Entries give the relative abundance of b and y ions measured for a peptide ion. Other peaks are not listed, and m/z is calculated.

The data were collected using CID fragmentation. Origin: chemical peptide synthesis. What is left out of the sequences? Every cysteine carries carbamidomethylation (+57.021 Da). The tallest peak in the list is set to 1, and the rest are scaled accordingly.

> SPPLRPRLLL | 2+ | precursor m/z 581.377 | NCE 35
#1 185.092 ... 0.06 [b2]
#2 245.186 ... 0.04 [y2]
#3 282.145 ... 0.05 [b3]
#4 358.270 ... 0.03 [y3]
#5 384.266 ... 0.02 [y6^2+]
#6 395.229 ... 0.06 [b4]
#7 402.746 ... 0.40 [b7^2+]
#8 440.808 ... 0.02 [y7^2+]
#9 459.288 ... 0.22 [b8^2+]
#10 489.335 ... 0.24 [y8^2+]
#11 514.371 ... 0.02 [y4]
#12 515.830 ... 1.00 [b9^2+]
#13 537.861 ... 0.29 [y9^2+]
#14 551.330 ... 0.35 [b5]
#15 611.424 ... 0.54 [y5]
#16 648.383 ... 0.01 [b6]
#17 767.525 ... 0.02 [y6]
#18 804.484 ... 0.04 [b7]
#19 880.609 ... 0.06 [y7]
#20 917.568 ... 0.03 [b8]
#21 977.662 ... 0.11 [y8]
#22 1030.652 ... 0.01 [b9]

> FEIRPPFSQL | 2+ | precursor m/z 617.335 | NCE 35
#1 260.160 ... 0.03 [y2]
#2 277.118 ... 0.22 [b2]
#3 347.193 ... 0.04 [y3]
#4 390.202 ... 0.05 [b3]
#5 444.242 ... 0.01 [b7^2+]
#6 479.279 ... 0.02 [y8^2+]
#7 487.758 ... 0.04 [b8^2+]
#8 494.261 ... 0.01 [y4]
#9 543.801 ... 0.01 [y9^2+]
#10 546.303 ... 0.85 [b4]
#11 551.788 ... 1.00 [b9^2+]
#12 591.314 ... 0.03 [y5]
#13 643.356 ... 0.01 [b5]
#14 688.366 ... 0.79 [y6]
#15 844.468 ... 0.19 [y7]
#16 887.477 ... 0.14 [b7]
#17 957.552 ... 0.31 [y8]
#18 974.509 ... 0.13 [b8]
#19 1102.568 ... 0.04 [b9]

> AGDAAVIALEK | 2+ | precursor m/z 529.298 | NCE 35
#1 244.093 ... 0.18 [b3]
#2 276.155 ... 0.09 [y2]
#3 287.184 ... 0.12 [y5^2+]
#4 315.130 ... 0.22 [b4]
#5 386.167 ... 0.44 [b5]
#6 389.239 ... 0.19 [y3]
#7 460.277 ... 0.51 [y4]
#8 465.269 ... 0.05 [y9^2+]
#9 485.235 ... 0.48 [b6]
#10 493.779 ... 0.03 [y10^2+]
#11 573.361 ... 0.86 [y5]
#12 598.320 ... 0.34 [b7]
#13 669.357 ... 0.18 [b8]
#14 672.429 ... 1.00 [y6]
#15 743.466 ... 0.66 [y7]
#16 782.441 ... 0.17 [b9]
#17 814.503 ... 0.14 [y8]
#18 911.483 ... 0.14 [b10]
#19 929.530 ... 0.09 [y9]
#20 986.552 ... 0.03 [y10]